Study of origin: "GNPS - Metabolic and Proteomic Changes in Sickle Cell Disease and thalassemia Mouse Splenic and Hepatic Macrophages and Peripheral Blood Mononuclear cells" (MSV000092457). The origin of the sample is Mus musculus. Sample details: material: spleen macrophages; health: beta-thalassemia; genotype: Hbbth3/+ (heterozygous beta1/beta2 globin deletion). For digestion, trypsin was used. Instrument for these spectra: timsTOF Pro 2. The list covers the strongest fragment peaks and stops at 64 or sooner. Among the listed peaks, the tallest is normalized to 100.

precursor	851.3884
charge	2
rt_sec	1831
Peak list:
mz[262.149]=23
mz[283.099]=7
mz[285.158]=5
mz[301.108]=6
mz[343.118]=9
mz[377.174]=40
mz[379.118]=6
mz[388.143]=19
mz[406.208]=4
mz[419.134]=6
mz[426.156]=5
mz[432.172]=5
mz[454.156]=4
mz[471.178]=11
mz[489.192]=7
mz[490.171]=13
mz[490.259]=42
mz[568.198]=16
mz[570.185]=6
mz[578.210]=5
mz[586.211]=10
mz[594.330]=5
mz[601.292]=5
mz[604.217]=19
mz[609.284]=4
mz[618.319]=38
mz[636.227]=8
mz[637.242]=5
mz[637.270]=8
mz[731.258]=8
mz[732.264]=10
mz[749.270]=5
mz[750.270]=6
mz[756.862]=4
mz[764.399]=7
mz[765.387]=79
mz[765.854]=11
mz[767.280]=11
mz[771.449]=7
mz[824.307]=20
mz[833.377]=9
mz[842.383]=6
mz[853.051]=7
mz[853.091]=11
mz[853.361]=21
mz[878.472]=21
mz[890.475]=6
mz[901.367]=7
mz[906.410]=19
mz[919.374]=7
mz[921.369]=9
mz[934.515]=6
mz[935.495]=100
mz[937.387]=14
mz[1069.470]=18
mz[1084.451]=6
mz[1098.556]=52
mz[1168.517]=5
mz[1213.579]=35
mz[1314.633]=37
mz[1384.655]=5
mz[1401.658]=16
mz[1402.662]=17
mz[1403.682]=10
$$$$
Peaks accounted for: 262.149 (y2 +SR), 377.174 (y3 +N(deam)), 490.259 (y4 +I), 618.319 (y5 +Q), 765.387 (y6 +F), 878.472 (y7 +I), 935.495 (y8 +G), 1098.556 (y9 +Y), 1213.579 (y10 +D), 1314.633 (y11 +T), 1401.658 (y12 +S), 301.108 (b3 +GDQ), 388.143 (b4 +S), 489.192 (b5 +T), 604.217 (b6 +D), 767.280 (b7 +Y), 824.307 (b8 +G), 937.387 (b9 +I), 1084.451 (b10 +F), 601.292 (y5-NH3), 283.099 (b3-H2O), 471.178 (b5-H2O), 586.211 (b6-H2O), 749.270 (b7-H2O), 919.374 (b9-H2O), 842.383 (precursor-H2O 2+), 432.172 (internal DQST), 1402.662 (y12 isotope)
Possible identities:
* GDQSTDYGIFQIN(deam)SR, probability 0.99
Modifications: deamidation on N13
Chemical formula: C72H108N20O28
Protein match: Lysozyme C-2 (Lyz2, P08905)
Location: 66-80
Neutral mass: 1700.762 Da
Order not shown by the fragments: G1-Q3, S14-R15